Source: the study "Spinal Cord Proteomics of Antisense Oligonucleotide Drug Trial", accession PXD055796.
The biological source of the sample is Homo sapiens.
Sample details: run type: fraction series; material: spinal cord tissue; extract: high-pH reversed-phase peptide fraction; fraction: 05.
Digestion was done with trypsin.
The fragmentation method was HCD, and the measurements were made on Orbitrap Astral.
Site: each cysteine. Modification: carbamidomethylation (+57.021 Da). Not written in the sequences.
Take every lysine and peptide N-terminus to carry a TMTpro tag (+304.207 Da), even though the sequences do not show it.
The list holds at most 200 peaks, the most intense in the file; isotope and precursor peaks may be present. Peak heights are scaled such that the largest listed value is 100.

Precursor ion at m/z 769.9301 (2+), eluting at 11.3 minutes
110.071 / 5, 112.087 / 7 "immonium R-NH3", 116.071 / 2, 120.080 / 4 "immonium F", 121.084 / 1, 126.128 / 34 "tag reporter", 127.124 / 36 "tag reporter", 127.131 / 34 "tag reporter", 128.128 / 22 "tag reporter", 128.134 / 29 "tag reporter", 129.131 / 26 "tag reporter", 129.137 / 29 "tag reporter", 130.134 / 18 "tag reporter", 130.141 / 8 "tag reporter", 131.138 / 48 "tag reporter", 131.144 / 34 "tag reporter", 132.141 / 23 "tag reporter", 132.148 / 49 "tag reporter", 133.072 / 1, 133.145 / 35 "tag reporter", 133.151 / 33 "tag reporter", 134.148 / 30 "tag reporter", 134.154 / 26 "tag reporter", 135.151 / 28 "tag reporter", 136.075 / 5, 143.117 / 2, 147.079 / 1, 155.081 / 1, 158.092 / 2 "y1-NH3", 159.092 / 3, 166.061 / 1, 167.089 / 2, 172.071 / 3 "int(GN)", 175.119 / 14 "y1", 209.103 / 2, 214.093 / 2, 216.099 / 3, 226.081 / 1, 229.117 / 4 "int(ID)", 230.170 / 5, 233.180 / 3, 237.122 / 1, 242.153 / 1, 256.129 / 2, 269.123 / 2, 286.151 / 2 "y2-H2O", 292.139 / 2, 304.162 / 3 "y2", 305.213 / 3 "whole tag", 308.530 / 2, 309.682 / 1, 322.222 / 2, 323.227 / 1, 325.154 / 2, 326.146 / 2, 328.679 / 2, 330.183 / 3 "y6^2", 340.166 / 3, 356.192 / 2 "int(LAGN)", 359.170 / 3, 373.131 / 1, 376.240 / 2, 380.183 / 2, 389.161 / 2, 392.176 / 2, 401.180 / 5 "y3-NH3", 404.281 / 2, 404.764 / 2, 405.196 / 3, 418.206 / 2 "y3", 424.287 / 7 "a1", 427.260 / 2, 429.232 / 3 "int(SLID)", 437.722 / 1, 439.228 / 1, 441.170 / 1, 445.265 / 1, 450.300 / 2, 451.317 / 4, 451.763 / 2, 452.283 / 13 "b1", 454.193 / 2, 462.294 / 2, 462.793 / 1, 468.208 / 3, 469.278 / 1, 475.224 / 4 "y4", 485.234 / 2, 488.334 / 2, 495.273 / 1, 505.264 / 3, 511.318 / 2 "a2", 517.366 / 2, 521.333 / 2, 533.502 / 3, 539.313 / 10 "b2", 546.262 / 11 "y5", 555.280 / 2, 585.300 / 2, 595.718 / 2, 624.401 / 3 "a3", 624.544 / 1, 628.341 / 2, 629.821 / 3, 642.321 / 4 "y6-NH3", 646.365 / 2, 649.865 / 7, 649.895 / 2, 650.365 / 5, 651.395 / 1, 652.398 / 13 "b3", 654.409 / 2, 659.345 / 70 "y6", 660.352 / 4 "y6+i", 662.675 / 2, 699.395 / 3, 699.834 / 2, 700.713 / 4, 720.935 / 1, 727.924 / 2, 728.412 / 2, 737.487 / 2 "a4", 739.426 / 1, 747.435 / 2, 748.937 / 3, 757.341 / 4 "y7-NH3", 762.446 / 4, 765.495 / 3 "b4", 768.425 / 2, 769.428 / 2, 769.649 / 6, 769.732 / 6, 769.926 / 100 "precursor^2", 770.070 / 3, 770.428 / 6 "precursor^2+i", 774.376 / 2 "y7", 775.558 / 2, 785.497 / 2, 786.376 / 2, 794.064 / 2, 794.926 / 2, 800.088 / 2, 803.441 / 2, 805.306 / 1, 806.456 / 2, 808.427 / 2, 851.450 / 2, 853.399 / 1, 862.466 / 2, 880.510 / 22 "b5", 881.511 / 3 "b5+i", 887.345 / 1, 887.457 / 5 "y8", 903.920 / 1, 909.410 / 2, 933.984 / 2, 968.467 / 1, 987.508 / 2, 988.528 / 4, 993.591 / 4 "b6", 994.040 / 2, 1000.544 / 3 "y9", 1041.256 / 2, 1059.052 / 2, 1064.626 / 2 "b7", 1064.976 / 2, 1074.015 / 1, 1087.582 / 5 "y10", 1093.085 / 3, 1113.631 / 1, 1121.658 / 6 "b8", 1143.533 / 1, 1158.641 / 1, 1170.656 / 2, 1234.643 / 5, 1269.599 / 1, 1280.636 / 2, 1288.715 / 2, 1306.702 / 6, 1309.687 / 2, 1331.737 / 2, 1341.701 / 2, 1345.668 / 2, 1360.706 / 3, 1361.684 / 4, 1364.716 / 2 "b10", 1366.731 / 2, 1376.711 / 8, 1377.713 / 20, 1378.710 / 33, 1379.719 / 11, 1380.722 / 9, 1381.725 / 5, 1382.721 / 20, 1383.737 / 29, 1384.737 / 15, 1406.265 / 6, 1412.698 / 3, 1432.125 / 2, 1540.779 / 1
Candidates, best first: {"FSLIDLAGNER": 0.99}
Intensity explained: 67% | From protein: Kinesin-like protein KIF2A (KIF2A, O00139) | Location: 453-463 | Species: Homo sapiens | Observed mass: 1537.846 Da | Order not shown by the fragments: none